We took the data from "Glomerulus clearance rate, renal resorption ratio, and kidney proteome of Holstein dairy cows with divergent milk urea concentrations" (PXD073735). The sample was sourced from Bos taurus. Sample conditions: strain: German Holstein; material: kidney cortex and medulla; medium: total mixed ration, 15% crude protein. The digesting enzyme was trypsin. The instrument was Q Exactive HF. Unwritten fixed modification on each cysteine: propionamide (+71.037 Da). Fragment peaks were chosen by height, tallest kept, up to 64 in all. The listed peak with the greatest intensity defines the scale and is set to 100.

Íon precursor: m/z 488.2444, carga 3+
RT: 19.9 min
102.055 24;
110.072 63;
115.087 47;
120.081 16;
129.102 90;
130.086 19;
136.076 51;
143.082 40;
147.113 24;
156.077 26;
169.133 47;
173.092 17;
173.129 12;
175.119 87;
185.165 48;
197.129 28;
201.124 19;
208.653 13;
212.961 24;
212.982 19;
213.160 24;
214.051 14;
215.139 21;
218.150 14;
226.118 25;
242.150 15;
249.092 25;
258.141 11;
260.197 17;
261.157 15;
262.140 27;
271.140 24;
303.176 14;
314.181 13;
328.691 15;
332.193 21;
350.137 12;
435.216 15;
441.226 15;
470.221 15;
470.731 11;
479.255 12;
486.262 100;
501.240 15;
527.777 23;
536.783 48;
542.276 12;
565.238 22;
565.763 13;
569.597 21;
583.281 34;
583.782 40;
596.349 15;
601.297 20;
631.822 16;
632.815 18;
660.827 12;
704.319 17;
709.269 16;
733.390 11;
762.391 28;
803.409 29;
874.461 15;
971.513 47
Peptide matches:
* AATM[+15.9949]TPAEEELKR (near certain, 99%)
Chemical formula: C60H103N17O23S; Calculated monoisotopic mass: 1461.7133 Da; Matched intensity: 32%; Bond coverage: 6 of 12; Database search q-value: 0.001; Species: Bos taurus
Fragment assignments: E immonium at 102.055; a2 at 115.087; b2 at 143.082; y1 at 175.119; y3(2+) at 208.653; b3-H2O at 226.118; y5-H2O(2+) at 328.691; internal TM[+15.9949]T at 350.137; y8(2+) at 486.262; y9-H2O(2+) at 527.777; y9(2+) at 536.783; y10-H2O(2+) at 601.297; y11(2+) at 660.827; y7 at 874.461; y8 at 971.513